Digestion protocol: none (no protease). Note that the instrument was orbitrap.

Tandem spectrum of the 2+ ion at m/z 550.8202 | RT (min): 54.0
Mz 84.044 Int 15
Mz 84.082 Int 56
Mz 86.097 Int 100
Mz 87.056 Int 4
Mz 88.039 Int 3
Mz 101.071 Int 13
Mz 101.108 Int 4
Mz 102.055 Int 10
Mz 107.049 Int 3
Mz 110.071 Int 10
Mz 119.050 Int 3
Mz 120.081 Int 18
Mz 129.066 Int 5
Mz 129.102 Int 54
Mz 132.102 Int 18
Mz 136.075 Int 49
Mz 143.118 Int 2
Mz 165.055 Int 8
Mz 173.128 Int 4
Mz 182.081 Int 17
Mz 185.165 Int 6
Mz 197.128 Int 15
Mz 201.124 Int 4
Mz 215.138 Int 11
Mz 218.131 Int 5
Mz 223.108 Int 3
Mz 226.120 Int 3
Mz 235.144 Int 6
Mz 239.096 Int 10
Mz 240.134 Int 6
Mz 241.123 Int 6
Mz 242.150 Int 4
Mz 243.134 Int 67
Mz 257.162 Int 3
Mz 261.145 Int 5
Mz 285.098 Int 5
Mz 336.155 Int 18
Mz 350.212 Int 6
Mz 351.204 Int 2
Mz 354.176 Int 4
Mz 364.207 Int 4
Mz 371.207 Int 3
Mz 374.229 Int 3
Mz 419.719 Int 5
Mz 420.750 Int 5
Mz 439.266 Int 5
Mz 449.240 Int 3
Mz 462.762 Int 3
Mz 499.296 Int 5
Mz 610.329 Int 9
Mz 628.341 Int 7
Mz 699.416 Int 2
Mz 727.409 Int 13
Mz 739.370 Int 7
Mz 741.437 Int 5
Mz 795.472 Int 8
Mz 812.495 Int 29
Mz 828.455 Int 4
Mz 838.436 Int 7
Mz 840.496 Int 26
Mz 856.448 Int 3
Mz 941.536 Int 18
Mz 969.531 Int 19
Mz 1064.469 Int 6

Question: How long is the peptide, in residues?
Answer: The peptide is 9 residues long.

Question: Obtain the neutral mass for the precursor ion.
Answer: 1099.626 Da, the result of (m/z minus 1.00728) times 2.

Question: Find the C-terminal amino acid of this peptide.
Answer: The residue is leucine or isoleucine (L/I).

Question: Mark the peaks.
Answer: y1 = 132.10 | y2 = 261.15 | y3 = 374.23 | b2 = 257.16 | b3 = 371.21 | b4 = 499.30 | b5 = 628.34 | b6 = 727.41 | b6^2 = 364.21 | b7 = 840.50 | b7^2 = 420.75 | b8 = 969.53 | y2-18 = 243.13 | b2-17 = 240.13 | b3-17 = 354.18 | b5-18 = 610.33 | a1 = 101.11 | a6 = 699.42 | a7 = 812.50 | a8 = 941.54 | E-18 immonium = 84.04 | K-17 immonium = 84.08 | L/I immonium = 86.10 | N immonium = 87.06 | Q immonium = 101.07 | E immonium = 102.06

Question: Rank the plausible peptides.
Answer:
1. KQNKEVLEL (99%)

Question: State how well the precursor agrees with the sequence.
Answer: Error +1.9 ppm vs. calculated m/z 550.8191.